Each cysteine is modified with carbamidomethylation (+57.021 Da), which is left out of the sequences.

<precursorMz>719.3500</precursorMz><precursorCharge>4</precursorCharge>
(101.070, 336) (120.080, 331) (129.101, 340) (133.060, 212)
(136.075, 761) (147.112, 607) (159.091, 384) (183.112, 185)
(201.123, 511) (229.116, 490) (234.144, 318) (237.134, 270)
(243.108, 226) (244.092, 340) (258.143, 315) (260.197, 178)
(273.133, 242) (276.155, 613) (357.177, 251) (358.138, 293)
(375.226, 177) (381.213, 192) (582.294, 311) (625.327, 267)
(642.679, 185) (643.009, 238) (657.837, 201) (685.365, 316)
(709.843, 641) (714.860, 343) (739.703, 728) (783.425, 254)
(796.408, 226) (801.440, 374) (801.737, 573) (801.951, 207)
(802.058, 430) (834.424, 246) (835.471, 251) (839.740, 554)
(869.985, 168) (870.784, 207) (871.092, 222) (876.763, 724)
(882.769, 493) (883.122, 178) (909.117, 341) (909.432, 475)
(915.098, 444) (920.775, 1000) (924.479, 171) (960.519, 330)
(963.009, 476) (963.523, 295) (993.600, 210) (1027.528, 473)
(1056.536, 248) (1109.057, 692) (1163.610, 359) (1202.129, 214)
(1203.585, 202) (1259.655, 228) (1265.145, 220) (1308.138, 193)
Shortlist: {"IDQNWYEGEHHGRVGIFPISYVEK picked at isotope +1": "50%", "IDQN(+0.98)WYEGEHHGRVGIFPISYVEK": "35%"}
Species: Homo sapiens
Neutral mass: 2873.371 Da (M+1 peak)
Peak identities under the best match:
* 147.112 = y1 +K
* 276.155 = y2 +E
* 375.226 = y3 +V
* 625.327 = y5 +SY
* 835.471 = y7 +PI
* 801.440 = y14^2
* 869.985 = y15^2 +H
* 963.009 = y17^2 +GE
* 1027.528 = y18^2 +E
* 685.365 = y18^3
* 1109.057 = y19^2 +Y
* 739.703 = y19^3
* 801.737 = y20^3 +W
* 839.740 = y21^3 +N
* 920.775 = y23^3 +DQ
* 229.116 = b2 +ID
* 357.177 = b3 +Q
* 129.101 = y1-H2O
* 258.143 = y2-H2O
* 201.123 = a2
* 714.860 = parent-NH3^4
* 243.108 = int. QN
* 244.092 = int. DQ
* 358.138 = int. DQN
* 101.070 = imm Q
* 120.080 = imm F
* 136.075 = imm Y
* 159.091 = imm W

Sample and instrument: Organism: Homo sapiens. Protease used: trypsin. The experiment used HCD for fragmentation.